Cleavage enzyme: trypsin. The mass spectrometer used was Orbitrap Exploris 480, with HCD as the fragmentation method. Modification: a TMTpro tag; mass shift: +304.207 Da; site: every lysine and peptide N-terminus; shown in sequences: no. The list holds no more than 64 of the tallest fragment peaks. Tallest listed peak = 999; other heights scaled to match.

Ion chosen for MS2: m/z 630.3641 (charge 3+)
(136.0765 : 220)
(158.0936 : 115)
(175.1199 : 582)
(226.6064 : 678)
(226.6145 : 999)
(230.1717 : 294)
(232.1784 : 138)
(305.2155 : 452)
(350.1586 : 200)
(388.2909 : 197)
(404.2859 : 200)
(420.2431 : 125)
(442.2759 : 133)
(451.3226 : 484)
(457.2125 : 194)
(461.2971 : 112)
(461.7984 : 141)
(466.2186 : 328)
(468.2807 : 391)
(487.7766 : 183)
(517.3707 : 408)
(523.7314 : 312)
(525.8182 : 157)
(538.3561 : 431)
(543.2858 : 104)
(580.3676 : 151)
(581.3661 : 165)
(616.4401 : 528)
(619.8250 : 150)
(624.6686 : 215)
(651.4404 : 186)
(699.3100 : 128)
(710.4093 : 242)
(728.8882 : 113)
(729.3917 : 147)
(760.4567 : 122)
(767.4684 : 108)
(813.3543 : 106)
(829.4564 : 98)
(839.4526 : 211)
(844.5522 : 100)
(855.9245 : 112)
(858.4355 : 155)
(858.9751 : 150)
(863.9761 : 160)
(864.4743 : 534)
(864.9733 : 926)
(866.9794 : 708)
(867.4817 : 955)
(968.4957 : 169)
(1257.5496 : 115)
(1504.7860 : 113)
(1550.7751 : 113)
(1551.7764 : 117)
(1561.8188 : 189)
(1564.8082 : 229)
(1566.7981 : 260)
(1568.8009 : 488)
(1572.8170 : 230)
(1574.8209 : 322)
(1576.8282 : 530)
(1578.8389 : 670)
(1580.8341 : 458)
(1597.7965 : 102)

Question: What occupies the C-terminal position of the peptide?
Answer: Lysine, written K.

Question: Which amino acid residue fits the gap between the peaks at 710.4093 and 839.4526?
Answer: The spacing of 129.0433 matches glutamate (E), whose residue mass is 129.0426.

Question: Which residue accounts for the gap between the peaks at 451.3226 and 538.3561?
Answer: Gap: 87.0335 | Match: serine (S) | Residue mass: 87.0320

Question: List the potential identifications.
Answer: YIEEENRLSK
ID confidence: firm, 99%
Also possible: n/a

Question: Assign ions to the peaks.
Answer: Imm-Y 136.08, cleaved tag 305.22, y1+ 451.32, y5++ 461.30, b1+ 468.28, y6++ 525.82, y2+ 538.36, b2+ 581.37, b7++ 619.83, y3+ 651.44, b3+ 710.41, b4+ 839.45, b5+ 968.50

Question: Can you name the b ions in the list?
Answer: b1, b2, b3, b4, b5 and b7.